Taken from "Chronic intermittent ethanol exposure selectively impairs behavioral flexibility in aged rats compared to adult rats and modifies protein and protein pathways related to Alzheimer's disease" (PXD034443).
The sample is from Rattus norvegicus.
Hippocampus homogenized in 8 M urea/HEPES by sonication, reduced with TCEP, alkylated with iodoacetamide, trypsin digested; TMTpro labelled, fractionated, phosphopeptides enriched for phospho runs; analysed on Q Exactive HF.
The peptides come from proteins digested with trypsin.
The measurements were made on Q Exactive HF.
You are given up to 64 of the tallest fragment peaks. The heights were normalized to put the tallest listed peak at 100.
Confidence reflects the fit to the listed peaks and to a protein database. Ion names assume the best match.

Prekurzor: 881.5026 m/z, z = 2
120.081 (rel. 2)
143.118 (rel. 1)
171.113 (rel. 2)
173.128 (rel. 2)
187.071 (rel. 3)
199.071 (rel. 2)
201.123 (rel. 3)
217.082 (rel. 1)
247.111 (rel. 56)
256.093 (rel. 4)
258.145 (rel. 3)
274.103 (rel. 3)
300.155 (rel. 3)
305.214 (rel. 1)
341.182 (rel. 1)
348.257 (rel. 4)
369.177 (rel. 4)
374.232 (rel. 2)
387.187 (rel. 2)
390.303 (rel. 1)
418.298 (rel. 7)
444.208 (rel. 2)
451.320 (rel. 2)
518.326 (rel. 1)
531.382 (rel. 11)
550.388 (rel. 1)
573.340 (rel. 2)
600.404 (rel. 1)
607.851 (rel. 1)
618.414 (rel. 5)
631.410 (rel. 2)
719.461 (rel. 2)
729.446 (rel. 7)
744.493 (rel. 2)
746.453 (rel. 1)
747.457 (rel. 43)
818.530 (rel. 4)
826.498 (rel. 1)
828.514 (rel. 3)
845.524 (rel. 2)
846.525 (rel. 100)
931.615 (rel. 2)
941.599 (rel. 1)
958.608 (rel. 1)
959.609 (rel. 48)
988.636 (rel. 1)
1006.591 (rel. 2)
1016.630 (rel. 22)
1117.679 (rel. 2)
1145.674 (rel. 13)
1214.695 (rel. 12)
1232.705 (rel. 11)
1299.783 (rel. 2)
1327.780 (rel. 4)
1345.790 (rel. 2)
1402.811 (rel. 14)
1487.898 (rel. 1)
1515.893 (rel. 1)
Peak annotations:
247.111,y2 +PM
418.298,b1 +[TMTpro]-L
531.382,b2 +I
618.414,b3 +S
747.457,b4 +E
846.525,b5 +V
959.609,b6 +I
1016.630,b7 +G
1145.674,b8 +E
1232.705,b9 +S
1345.790,b10 +L
1402.811,b11 +G
1515.893,b12 +I
600.404,b3-18
729.446,b4-18
828.514,b5-18
941.599,b6-18
1214.695,b9-18
1327.780,b10-18
390.303,a1
719.461,a4
818.530,a5
931.615,a6
988.636,a7
1117.679,a8
1487.898,a12
143.118,IG-28 internal
171.113,IG internal
173.128,IS-28 internal
187.071,GE internal
199.071,SE-18 internal
201.123,IS internal
217.082,SE internal
256.093,GES-18 internal
258.145,SLG internal
274.103,GES internal
300.155,IGE internal
387.187,IGES internal
305.214,tag ion
Top candidate: [TMTpro]-LISEVIGESLGIPM - 0.99
Mods: a TMTpro tag on the N-terminus; Source protein: Glycerol-3-phosphate dehydrogenase [NAD(+)], cytoplasmic (Gpd1, O35077); Protein's organism: Rattus norvegicus; Neutral mass: 1760.991 Da; Cleavage: one end was not made by the enzyme